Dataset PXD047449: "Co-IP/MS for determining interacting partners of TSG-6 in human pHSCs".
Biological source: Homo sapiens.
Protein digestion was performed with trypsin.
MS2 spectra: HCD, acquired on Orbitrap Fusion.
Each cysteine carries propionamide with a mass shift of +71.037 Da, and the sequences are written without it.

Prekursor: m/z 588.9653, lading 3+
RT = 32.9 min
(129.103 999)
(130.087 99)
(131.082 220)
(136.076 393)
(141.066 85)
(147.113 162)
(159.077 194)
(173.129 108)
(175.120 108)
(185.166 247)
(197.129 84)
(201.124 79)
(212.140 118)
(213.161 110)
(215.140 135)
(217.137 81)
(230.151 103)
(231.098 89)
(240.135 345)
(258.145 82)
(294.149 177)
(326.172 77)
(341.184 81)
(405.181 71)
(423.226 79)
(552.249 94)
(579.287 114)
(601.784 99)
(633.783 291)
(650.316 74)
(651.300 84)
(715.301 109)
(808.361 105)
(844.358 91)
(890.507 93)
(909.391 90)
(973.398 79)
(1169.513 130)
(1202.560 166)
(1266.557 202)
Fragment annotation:
| m/z | ion |
|---|---|
| 147.11 | y1 +K |
| 294.15 | y2 +M[Oxidation] |
| 715.30 | y5 +YEE |
| 1169.51 | y9 |
| 1266.56 | y10 +P |
| 633.78 | y10++ |
| 159.08 | b2 +GT |
| 258.15 | b3 +V |
| 129.10 | y1-H2O |
| 130.09 | y1-NH3 |
| 405.18 | y3-H2O |
| 651.30 | y5-CH4SO |
| 909.39 | y7-CH4SO |
| 1202.56 | y10-CH4SO |
| 601.78 | y10-CH4SO++ |
| 141.07 | b2-H2O |
| 240.14 | b3-H2O |
| 131.08 | a2 |
| 230.15 | a3 |
| 173.13 | int TV-CO |
| 185.17 | int VI-CO |
| 197.13 | int PV |
| 201.12 | int TV |
| 213.16 | int VI |
| 326.17 | int PVE |
| 423.23 | int PPVE |
| 136.08 | immonium Y |
Best match: GTVIKPPVEEYEEM[Oxidation]K
Match confidence: 99%
Precursor error: +5.0 ppm | Explained intensity: 79% | Backbone bonds with an ion: 7 of 14 | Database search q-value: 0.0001 | Source protein: Ankycorbin (RAI14, Q9P0K7) | Taxon: Homo sapiens | Measured neutral mass: 1763.874 Da